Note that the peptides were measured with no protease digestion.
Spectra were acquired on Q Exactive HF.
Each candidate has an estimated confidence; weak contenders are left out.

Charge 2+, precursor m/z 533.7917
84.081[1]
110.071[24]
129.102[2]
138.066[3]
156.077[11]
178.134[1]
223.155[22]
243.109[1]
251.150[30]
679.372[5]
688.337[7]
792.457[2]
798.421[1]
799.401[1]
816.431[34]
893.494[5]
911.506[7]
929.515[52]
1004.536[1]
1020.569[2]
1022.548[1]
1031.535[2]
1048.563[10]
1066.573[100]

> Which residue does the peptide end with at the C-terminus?
Histidine (H).

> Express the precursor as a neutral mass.
By the relation M = (m/z − 1.00728) × 2, M is 1065.569 Da.

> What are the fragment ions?
156.077  y1
243.109  y2
688.337  y6
816.431  y7
929.515  y8
251.150  b2
911.506  b8
138.066  y1-H2O
798.421  y7-H2O
799.401  y7-NH3
893.494  b8-H2O
223.155  a2
1066.573  prec
84.081  imm. K-NH3
110.071  imm. H

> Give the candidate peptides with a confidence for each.
1. HLKSRTTSH | very high, 99%

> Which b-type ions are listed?
b2 and b8.

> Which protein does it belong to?
Histone H2A.Z (H2AZ1, P0C0S5, Homo sapiens), residues 36 to 44.

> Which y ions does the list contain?
y1, y2, y6, y7 and y8.